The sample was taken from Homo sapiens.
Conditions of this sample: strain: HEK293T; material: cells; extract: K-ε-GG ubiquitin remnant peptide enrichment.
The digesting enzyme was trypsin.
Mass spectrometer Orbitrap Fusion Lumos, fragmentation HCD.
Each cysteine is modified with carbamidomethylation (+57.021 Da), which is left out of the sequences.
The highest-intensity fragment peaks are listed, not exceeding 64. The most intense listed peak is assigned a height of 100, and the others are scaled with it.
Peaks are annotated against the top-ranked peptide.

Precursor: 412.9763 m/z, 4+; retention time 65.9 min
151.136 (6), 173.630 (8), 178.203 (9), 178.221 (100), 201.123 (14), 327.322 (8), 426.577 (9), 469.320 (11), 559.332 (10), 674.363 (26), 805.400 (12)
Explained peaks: {"y4": 559.332, "y5 +D": 674.363, "y6 +M": 805.400, "b4": 469.320}
Hits:
1) KVQIFDLMDAK[GG]AR (probable, 90%)
Modifications: a diglycine remnant of ubiquitin on K11 | Formula: C72H121N21O21S | Calculated monoisotopic mass: 1647.8767 Da | Bonds covered: 4 of 12 | Source protein: Serine/threonine-protein kinase Nek7 (NEK7, Q8TDX7) | Species: Homo sapiens | Order not fixed by the main ion series: K1-I4, F5-L7, A10-R13